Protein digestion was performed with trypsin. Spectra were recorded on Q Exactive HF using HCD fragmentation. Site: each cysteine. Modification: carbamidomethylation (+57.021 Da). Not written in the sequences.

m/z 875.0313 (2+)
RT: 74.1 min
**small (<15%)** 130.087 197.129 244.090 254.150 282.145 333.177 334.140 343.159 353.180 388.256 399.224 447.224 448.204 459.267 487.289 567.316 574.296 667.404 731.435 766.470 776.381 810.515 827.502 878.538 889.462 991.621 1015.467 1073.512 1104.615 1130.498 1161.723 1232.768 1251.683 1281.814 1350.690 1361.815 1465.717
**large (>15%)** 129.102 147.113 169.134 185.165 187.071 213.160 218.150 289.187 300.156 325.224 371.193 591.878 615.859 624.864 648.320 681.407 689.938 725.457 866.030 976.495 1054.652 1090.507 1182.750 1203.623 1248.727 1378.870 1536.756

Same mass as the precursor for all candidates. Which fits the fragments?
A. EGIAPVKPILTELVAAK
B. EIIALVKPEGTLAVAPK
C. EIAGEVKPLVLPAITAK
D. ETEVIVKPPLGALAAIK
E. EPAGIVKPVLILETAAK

Candidate A, EGIAPVKPILTELVAAK. Matched b and y ions stand at 21 for A, 2 for B, 7 for C, 2 for D and 10 for E.

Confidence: high, 99%
Interpreted peaks: 129.102 y1-H2O; 130.087 y1-NH3; 147.113 y1; 169.134 PV-CO internal; 187.071 b2; 197.129 PV internal; 218.150 y2; 282.145 b3-H2O; 289.187 y3; 300.156 b3; 325.224 PVK internal; 353.180 b4-H2O; 371.193 b4; 388.256 y4; 567.316 b6; 591.878 y11²⁺; 615.859 b12-H2O²⁺; 624.864 b12²⁺; 667.404 PILTEL internal; 681.407 b13²⁺; 689.938 y13²⁺; 725.457 y14²⁺; 731.435 y7; 810.515 y16²⁺; 866.030 precursor-H2O²⁺; 1054.652 y10; 1182.750 y11; 1248.727 b12; 1281.814 y12; 1361.815 b13; 1378.870 y13
Probably co-isolated: IVADFLNSIQTVDGEK [z=2] - 213.160 b2; 333.177 y3; 399.224 b4; 448.204 y4; 648.320 y6; 776.381 y7; 889.462 y8; 976.495 y9; 1203.623 y11; 1350.690 y12; 1465.717 y13; 1536.756 y14